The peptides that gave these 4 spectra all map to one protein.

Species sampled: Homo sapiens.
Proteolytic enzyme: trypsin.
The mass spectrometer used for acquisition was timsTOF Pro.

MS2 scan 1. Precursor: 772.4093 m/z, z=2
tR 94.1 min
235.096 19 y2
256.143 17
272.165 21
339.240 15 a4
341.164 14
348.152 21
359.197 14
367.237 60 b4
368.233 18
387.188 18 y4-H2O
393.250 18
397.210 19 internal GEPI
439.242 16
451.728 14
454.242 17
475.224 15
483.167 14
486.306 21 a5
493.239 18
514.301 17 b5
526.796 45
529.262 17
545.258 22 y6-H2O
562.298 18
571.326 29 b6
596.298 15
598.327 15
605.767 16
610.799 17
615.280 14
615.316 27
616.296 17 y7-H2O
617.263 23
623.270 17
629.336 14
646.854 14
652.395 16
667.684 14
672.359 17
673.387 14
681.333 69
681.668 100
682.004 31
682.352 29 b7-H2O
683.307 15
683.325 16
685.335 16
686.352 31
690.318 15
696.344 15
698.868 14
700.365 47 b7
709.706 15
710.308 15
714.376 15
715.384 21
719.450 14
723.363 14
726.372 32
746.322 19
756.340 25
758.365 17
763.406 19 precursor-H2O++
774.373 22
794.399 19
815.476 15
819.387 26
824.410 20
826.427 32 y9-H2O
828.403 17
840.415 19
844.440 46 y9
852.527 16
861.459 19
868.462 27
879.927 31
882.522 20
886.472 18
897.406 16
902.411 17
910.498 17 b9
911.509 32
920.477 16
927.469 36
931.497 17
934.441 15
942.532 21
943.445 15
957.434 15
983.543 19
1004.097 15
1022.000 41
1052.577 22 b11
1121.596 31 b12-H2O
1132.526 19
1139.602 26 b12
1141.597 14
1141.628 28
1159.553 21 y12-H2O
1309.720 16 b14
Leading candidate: GPLVFGEPIAASLGTD
Conf.: high, 99%

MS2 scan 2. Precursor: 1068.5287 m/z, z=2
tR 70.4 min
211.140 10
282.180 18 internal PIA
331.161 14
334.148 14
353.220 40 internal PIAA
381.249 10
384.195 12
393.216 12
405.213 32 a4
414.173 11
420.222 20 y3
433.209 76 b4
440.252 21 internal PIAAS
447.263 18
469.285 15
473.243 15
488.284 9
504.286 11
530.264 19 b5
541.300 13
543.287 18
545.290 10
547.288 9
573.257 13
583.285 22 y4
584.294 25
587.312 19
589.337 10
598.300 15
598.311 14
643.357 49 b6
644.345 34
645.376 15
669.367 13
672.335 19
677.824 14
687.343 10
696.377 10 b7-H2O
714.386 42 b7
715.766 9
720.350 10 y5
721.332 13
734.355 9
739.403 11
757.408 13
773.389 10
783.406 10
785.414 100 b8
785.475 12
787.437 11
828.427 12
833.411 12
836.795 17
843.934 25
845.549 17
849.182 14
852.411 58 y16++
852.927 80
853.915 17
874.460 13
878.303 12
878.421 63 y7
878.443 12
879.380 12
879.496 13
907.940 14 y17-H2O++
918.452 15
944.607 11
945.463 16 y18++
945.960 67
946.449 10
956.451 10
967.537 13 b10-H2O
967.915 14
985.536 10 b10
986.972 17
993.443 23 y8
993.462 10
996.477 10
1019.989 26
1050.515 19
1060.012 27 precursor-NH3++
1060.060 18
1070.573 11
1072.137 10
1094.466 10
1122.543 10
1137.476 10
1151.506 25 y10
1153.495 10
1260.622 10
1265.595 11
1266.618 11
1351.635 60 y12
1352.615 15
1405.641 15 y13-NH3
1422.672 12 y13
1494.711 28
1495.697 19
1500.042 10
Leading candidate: VFGEPIAASLGTDGTHYWSK
Conf.: high, 99%

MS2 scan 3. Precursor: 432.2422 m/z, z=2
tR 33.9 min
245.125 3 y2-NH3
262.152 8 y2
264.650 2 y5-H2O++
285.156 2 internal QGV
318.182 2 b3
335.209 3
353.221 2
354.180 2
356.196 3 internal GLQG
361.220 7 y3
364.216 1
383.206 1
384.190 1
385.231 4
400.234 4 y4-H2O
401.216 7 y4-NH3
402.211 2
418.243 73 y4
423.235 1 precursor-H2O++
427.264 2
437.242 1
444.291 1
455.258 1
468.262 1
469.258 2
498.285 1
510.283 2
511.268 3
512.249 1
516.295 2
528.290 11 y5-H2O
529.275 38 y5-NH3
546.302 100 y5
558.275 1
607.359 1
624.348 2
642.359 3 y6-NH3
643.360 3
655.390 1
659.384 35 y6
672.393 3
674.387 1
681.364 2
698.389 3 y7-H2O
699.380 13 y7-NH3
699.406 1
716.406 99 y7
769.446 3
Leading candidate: FGLQGVSR
Conf.: high, 99%

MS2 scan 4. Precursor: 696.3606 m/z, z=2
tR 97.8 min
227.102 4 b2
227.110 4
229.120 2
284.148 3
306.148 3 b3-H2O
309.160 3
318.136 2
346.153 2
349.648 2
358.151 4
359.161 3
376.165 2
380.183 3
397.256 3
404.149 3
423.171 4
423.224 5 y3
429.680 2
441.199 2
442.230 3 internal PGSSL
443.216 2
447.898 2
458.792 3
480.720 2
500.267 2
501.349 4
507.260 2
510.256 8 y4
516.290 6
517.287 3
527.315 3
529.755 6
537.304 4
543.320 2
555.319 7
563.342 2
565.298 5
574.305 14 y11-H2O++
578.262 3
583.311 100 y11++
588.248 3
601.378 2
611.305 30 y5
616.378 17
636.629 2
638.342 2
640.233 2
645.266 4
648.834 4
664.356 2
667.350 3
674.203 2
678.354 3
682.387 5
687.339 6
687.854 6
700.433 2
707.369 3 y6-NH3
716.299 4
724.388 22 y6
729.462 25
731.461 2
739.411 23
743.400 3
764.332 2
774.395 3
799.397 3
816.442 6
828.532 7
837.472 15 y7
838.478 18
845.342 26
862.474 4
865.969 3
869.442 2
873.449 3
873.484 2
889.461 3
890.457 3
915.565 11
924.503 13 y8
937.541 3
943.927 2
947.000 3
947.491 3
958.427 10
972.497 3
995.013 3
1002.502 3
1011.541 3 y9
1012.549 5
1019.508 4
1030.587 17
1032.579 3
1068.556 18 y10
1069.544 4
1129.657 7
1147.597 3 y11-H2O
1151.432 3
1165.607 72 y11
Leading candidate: PEPGSSLLTSFEK
Conf.: high, 99%

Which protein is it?
Dihydropyrimidinase-related protein 1 (CRMP1, Q14194).

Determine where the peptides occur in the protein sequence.
PEPGSSLLTSFEK (110-122), GPLVFGEPIAASLGTD (271-286), VFGEPIAASLGTDGTHYWSK (274-293), FGLQGVSR (489-496).

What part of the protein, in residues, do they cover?
Residues covered: 44; residues in the protein: 572; coverage: 8%.